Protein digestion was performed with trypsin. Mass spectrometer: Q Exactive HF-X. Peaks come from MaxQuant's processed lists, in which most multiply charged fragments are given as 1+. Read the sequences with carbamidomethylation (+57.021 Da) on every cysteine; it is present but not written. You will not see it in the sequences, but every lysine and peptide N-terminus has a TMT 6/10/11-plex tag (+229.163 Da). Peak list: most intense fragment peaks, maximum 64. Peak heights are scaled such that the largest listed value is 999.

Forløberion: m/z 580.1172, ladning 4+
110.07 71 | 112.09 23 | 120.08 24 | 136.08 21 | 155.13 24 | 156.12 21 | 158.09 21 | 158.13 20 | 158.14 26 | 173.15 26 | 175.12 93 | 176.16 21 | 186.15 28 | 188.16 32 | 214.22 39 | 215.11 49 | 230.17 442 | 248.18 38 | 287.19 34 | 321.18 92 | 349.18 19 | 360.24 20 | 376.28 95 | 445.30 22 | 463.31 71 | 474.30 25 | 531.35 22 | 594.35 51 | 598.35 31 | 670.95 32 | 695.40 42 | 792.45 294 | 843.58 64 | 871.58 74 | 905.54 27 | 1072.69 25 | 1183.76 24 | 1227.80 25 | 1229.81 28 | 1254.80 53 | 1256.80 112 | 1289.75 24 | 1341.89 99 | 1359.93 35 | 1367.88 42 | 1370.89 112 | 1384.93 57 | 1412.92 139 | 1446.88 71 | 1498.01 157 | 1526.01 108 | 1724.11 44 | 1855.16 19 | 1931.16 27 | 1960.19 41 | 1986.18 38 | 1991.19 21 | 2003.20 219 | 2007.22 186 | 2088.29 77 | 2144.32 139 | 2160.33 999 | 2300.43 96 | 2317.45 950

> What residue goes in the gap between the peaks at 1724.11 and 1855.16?
It works out to 131.05, which fits methionine (M) (residue mass 131.04).

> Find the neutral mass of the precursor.
Neutral mass = 4 × (m/z − 1.00728) = 2316.440 Da.

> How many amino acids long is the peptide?
It contains 13 residues.

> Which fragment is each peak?
tag ion at 230.17; b1 at 287.19; y1 at 376.28; y2-H2O at 445.30; y2 at 463.31; y3 at 594.35; y4 at 695.40; y5 at 792.45; a4 at 843.58; b4 at 871.58; y6 at 905.54; a7 at 1384.93; b7 at 1412.92; y9 at 1446.88; a8 at 1498.01; b8 at 1526.01; b10 at 1724.11; b11 at 1855.16; precursor at 2317.45

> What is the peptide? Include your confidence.
1) GLNKPSKIPTMSK (99%)

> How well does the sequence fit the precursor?
Calculated m/z: 580.1166; error: +1.0 ppm.

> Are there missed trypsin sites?
1; cleavage was missed after K7.

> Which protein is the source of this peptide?
Microtubule-actin cross-linking factor 1, isoforms 6/7 (MACF1, O94854), residues 3489 to 3501.

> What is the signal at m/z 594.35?
The signal at m/z 594.35 is annotated y3: the last 3 residues (MSK), charge 1+.